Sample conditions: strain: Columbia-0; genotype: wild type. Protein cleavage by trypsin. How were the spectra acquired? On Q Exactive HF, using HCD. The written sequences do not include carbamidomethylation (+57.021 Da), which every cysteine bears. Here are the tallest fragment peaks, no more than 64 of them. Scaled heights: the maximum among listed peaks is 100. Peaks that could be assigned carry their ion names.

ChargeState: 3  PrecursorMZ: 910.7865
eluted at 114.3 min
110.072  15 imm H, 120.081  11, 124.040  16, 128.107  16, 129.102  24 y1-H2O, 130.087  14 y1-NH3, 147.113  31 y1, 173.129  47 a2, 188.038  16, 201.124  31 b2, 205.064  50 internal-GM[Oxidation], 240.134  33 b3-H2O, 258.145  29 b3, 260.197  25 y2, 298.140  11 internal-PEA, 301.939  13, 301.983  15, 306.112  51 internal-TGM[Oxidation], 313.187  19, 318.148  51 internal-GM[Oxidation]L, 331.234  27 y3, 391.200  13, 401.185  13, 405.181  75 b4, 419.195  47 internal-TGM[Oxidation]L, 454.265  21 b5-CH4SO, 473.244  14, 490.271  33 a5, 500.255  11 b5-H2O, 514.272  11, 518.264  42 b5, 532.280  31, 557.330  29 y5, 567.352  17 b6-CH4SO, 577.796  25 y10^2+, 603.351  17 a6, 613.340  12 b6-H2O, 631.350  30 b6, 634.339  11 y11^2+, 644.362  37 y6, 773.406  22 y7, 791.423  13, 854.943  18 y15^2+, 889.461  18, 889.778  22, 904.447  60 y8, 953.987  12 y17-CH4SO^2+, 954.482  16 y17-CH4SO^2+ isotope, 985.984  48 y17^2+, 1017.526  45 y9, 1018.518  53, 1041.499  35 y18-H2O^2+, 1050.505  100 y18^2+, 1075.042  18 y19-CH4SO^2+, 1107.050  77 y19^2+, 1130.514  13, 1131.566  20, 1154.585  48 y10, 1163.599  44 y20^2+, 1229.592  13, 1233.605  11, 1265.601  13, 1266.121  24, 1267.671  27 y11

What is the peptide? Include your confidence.
VTGM[Oxidation]LLEM[Oxidation]DQAEILHLMESPEALK
Assignment confidence: 99%

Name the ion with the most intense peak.
The peak at m/z 1050.505 belongs to y18^2+, i.e. the last 18 residues (EMDQAEILHLMESPEALK), charge 2+.

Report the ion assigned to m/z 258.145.
It is b3 at m/z 258.145: the first 3 residues (VTG), charge 1+.

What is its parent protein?
Polyadenylate-binding protein 3 (PAB3, O64380), residues 610 to 633 (not unique: other genes encoding it, 3).

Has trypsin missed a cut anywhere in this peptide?
It has none.